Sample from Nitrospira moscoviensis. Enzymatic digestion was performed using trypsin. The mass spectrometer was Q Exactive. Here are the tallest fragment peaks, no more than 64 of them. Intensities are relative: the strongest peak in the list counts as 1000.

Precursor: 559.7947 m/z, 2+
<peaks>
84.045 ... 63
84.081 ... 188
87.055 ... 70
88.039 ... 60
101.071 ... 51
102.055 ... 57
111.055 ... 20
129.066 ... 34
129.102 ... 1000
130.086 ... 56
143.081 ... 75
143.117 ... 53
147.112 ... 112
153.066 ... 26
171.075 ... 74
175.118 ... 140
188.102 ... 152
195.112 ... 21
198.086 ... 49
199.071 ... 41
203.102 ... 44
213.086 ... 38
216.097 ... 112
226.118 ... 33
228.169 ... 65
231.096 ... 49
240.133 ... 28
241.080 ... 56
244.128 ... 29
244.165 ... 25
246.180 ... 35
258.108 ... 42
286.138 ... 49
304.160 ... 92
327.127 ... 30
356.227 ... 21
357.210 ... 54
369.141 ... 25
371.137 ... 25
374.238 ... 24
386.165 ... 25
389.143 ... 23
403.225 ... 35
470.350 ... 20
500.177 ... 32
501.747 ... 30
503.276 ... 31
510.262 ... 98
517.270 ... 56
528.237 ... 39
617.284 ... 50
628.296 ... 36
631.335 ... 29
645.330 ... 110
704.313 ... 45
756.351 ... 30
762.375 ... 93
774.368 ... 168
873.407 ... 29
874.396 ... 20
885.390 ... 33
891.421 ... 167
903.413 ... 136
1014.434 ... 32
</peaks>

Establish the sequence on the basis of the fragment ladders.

Precursor m/z 559.7947, charge 2+, neutral mass 1117.575 Da.

y series read C-terminus first; origin at water plus a proton (19.018):
y1 147.112: +128.094 = K
y2 246.180: +99.068 = V
y3 374.238: +128.058 = Q
y4 503.276: +129.038 = E
y5 631.335: +128.059 = Q
y6 762.375: +131.040 = M
y7 891.421: +129.046 = E
From the last y ion to the whole peptide (MH+): 227.16 = perhaps K + V (order unknown)

b series, reading in from the N-terminus, initial value a proton (1.007):
b2 228.169: +227.162 = perhaps K + V (order unknown)
b3 357.210: +129.041 = E
b 873.407: +516.197 = a gap of unknown composition
Subtract the last b ion from the whole peptide (MH+, less water): 227.16 = perhaps K + V (order unknown)

So far the sequence reads [227.162]EMQEQVK, with masses in place of the unread parts.

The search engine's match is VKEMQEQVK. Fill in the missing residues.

- VK: calculated 227.163, observed 227.162
The whole peptide comes to 1117.580 Da, against 1117.575 measured.

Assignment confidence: 0.99
What each peak is: 129.102 is y1-H2O; 84.081 is immonium K-NH3; 891.421 is y7; 147.112 is y1; 510.262 is y8++; 762.375 is y6; 228.169 is b2; 84.045 is immonium E-H2O; 102.055 is immonium E; 130.086 is y1-NH3; 357.210 is b3; 101.071 is immonium Q; 246.180 is y2; 503.276 is y4; 501.747 is y8-NH3++; 631.335 is y5; 873.407 is b7; 374.238 is y3; 356.227 is y3-H2O; 874.396 is y7-NH3
Likely co-fragmented peptide: NTEEQNVER/2 at m/z 559.75, with 175.118 is y1; 216.097 is b2; 304.160 is y2; 403.225 is y3; 517.270 is y4; 645.330 is y5; 774.368 is y6; 903.413 is y7